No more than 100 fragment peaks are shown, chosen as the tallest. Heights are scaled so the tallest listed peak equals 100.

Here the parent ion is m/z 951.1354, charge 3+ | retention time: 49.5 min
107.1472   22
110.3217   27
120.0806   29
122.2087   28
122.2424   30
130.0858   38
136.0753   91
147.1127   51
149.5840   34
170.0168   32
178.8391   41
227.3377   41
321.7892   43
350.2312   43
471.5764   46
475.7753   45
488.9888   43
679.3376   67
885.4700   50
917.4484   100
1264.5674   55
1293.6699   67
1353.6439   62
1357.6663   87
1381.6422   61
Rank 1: RNIIM(ox)SGEYDSVLPM(ox)DIYGEYLIK
Estimated confidence: 60%
Neutral mass: 2850.384 Da
Peaks accounted for:
  147.1127 y1+ +K
  885.4700 y7+
  1357.6663 y11+
  679.3376 y11++
  917.4484 b8+
  1381.6422 b12+
  130.0858 y1-NH3+
  1293.6699 y11-CH4SO+
  1264.5674 b11-H2O+
  1353.6439 a12+
  136.0753 Y immonium

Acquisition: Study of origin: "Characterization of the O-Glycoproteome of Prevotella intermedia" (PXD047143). Sample origin: Prevotella intermedia ATCC 25611 = DSM 20706. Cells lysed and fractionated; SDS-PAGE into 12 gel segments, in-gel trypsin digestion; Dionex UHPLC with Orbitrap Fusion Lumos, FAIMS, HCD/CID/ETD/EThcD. Digested with trypsin. Source instrument: Orbitrap Fusion Lumos.